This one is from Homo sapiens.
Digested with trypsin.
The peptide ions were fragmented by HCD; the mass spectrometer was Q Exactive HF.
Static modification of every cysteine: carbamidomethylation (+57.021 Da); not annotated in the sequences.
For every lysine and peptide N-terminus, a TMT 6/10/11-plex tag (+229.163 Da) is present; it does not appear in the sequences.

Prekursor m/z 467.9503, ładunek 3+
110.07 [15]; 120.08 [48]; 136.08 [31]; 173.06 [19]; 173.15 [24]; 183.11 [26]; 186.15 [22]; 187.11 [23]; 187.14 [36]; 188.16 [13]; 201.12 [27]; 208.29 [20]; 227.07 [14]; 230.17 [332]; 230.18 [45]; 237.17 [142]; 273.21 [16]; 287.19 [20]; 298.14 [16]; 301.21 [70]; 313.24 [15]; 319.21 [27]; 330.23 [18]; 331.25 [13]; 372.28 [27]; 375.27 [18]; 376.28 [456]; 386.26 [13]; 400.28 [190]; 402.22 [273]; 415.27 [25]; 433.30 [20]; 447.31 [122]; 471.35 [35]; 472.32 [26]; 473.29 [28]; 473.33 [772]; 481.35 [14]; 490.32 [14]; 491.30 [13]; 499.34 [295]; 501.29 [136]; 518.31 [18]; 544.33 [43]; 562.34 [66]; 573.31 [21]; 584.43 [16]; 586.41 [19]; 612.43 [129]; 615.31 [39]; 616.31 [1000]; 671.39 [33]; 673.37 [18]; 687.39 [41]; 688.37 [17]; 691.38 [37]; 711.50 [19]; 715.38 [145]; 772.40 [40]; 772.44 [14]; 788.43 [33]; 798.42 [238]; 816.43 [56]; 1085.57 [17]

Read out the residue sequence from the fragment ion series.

The precursor has m/z 467.9503 and charge 3+, which gives a neutral mass of 1400.829 Da.

y ladder, starting at 19.018 for water plus a proton, read from the C-terminus:
y1 376.28: +357.26 = K(+229.16)
y2 473.33: +97.05 = P
y3 586.41: +113.08 = L/I
MH+ exceeds the last y ion by 815.43, corresponding to residues left unassigned

Beginning at a proton (1.007), read the b ions from the N-terminus:
b1 287.19: +286.18 = G with the terminal +229.16
b2 402.22: +115.03 = D
b3 501.29: +99.07 = V
b4 616.31: +115.02 = D
b5 715.38: +99.07 = V
b6 816.43: +101.05 = T
Delta mass, final b ion to full peptide (MH+ minus water): 567.40 = residues left unassigned

Peptide matched to the spectrum: GDVDVTLPK, computed mass 1400.828 Da. These steps cannot tell L from I.

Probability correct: 98%
Fragment assignments: 183.11 = VT-H2O internal, 201.12 = VT internal, 230.17 = tag ion, 237.17 = y2(2+), 287.19 = b1, 376.28 = y1, 402.22 = b2, 473.29 = a3, 473.33 = y2, 501.29 = b3, 586.41 = y3, 616.31 = b4, 687.39 = a5, 715.38 = b5, 788.43 = a6, 798.42 = b6-H2O, 816.43 = b6